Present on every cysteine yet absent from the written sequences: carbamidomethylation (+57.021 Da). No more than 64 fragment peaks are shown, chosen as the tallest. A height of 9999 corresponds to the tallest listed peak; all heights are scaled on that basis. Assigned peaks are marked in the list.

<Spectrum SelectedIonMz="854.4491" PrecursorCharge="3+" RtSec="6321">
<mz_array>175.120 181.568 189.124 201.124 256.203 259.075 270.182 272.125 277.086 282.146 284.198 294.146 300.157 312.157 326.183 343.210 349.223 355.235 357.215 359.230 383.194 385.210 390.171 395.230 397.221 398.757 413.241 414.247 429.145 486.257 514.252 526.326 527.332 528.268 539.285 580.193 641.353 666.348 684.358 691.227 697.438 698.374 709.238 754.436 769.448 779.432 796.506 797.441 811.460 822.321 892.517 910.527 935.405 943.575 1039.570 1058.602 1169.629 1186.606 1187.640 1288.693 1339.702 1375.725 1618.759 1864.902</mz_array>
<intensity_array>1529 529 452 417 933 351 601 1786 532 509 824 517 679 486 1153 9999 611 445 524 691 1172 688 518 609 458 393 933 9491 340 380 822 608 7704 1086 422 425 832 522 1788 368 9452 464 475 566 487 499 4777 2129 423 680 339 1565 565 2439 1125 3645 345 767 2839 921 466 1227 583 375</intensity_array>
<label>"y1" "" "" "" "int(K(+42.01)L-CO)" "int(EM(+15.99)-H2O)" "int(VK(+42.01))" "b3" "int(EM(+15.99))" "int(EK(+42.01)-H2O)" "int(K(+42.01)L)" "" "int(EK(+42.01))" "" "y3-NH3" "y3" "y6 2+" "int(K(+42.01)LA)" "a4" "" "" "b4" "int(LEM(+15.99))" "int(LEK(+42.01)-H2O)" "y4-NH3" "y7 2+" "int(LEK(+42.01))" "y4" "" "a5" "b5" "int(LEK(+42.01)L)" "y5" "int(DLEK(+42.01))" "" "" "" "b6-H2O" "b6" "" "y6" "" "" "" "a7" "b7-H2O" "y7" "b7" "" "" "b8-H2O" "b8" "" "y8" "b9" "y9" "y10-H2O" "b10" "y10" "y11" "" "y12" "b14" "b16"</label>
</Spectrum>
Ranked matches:
* GVDLEK(+42.01)LLEM(+15.99)STEDFVK(+42.01)LAPAR [90%]
Modified residues: acetylation on K6, oxidation on M10 and acetylation on K17
Molecular formula: C113H185N27O38S
Mass error: +6.2 ppm
Matched intensity: 89%
Cleavages seen: 18 of 21
Measured neutral mass: 2560.325 Da
Residues whose order the peaks leave open: G1-D3, P20-A21

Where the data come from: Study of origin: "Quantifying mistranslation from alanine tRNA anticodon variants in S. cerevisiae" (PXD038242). This sample is of Saccharomyces cerevisiae origin. Experimental condition: material: cells; medium: medium lacking leucine and uracil. Enzyme: trypsin. Setup: Orbitrap Eclipse, HCD.